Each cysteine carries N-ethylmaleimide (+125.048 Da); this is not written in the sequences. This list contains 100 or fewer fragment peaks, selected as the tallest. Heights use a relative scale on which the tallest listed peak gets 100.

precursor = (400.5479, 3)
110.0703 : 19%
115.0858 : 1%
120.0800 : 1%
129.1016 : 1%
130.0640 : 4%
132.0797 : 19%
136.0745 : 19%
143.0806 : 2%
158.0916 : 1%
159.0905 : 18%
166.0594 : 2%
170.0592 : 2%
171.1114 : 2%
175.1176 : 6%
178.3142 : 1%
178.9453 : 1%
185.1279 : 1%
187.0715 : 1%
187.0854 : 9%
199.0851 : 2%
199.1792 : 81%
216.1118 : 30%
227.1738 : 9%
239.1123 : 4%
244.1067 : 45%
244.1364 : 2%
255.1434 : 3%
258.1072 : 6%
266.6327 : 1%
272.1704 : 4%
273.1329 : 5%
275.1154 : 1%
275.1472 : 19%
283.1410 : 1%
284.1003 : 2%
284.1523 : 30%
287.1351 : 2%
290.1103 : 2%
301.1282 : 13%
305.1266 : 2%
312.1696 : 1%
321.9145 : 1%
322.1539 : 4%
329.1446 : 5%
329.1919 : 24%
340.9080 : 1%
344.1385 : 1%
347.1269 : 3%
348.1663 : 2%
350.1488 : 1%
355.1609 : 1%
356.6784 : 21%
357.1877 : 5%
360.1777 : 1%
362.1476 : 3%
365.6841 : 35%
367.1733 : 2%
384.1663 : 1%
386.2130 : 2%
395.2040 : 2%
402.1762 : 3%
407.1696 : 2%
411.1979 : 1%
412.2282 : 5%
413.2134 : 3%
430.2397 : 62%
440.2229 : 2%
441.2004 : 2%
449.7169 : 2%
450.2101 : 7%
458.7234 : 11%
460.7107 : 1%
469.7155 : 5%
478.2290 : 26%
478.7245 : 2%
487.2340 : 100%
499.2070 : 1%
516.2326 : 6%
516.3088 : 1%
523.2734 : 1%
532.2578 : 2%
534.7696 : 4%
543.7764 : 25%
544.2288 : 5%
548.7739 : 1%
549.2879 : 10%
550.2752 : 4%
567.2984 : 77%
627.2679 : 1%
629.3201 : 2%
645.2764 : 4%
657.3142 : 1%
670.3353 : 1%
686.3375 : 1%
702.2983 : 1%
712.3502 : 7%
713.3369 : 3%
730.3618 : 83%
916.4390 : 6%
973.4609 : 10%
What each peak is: 175.1176 y1 +R; 272.1704 y2 +P; 329.1919 y3 +G; 430.2397 y4 +T; 567.2984 y5 +H; 284.1523 y5²⁺; 730.3618 y6 +Y; 365.6841 y6²⁺; 916.4390 y7 +W; 458.7234 y7²⁺; 973.4609 y8 +G; 487.2340 y8²⁺; 543.7764 y9²⁺ +I; 227.1738 b2 +LI; 158.0916 y1-NH3; 255.1434 y2-NH3; 412.2282 y4-H2O; 413.2134 y4-NH3; 549.2879 y5-H2O; 550.2752 y5-NH3; 275.1472 y5-H2O²⁺; 712.3502 y6-H2O; 713.3369 y6-NH3; 356.6784 y6-H2O²⁺; 449.7169 y7-H2O²⁺; 450.2101 y7-NH3²⁺; 478.2290 y8-H2O²⁺; 478.7245 y8-NH3²⁺; 534.7696 y9-H2O²⁺; 199.1792 a2; 171.1114 internal-IG; 216.1118 internal-GW-CO; 239.1123 internal-HT; 244.1067 internal-GW; 273.1329 internal-YH-CO; 301.1282 internal-YH; 322.1539 internal-WY-CO; 350.1488 internal-WY; 384.1663 internal-YHT-H2O; 402.1762 internal-YHT; 407.1696 internal-GWY; 544.2288 internal-GWYH; 110.0703 immonium H; 136.0745 immonium Y; 159.0905 immonium W
Interpretation: LIGWYHTGPR, 99%
Modifications: none; Formula: C57H82N16O13; Calculated mass: 1198.6247 Da; Matched intensity: 86%; Bonds covered: 9 of 9; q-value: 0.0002; Neutral mass: 1198.622 Da; Residues whose order the peaks leave open: none

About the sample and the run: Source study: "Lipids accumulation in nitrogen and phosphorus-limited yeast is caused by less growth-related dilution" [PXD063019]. Organisms in this study: Yarrowia lipolytica and Rhodotorula toruloides. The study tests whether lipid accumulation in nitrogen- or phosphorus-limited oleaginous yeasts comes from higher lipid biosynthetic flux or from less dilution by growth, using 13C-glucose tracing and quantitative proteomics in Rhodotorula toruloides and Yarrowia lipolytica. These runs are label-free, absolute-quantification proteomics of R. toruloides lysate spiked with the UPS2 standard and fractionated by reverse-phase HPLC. Experimental condition: strain: IFO0880; material: cells; method: label-free data-dependent acquisition, Orbitrap Fusion Lumos. Proteolysis: trypsin. Dissociation method: HCD.